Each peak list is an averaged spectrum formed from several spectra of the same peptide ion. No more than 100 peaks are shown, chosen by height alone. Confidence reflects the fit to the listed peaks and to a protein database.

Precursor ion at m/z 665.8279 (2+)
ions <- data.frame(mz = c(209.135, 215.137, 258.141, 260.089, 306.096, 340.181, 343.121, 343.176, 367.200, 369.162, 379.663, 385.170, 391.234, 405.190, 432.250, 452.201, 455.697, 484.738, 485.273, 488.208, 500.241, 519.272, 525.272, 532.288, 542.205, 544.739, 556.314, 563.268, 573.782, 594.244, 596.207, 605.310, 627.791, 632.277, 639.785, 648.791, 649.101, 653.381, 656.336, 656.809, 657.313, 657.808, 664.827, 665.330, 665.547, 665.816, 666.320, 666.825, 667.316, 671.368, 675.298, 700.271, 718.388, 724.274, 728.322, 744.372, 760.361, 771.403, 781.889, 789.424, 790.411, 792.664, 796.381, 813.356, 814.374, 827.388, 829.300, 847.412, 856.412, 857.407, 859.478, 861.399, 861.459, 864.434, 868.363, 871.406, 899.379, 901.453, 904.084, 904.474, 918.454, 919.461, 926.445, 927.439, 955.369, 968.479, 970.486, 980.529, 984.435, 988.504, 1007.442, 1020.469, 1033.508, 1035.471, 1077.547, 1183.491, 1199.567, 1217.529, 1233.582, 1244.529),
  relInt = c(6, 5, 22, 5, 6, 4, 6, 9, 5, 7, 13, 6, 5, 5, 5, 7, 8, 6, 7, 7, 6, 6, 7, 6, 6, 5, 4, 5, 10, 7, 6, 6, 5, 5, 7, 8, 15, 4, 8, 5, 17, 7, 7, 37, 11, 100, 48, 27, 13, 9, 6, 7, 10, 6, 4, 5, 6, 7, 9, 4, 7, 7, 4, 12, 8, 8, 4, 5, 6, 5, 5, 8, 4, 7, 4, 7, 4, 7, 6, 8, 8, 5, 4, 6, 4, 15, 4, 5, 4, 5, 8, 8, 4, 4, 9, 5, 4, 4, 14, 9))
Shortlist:
* PSNNEASLIEEK (99%)
PTMs: none | Molecular formula: C55H91N15O23 | Theoretical neutral mass: 1329.6412 Da | Cleavages seen: 8 of 11 | Order taken from the database: E10-K12
Labelled peaks: precursor++ 665.816; precursor++ isotope 666.320; precursor++ 2nd isotope 666.825; y2-H2O 258.141; precursor-NH3++ 657.313; y11 1233.582; precursor++ 3rd isotope 667.316; b8 813.356; y10++ 573.782; y6 718.388; y8 918.454; b7 700.271; precursor-NH3++ isotope 657.808; y8-NH3 901.453; y7-H2O 771.403; b6-NH3 596.207; b5 542.205; y8 isotope 919.461; precursor-H2O++ 656.809; y3 405.190; y7 789.424; b9 926.445

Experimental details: Material from Zea mays was analysed. Fragment ions were generated by CID.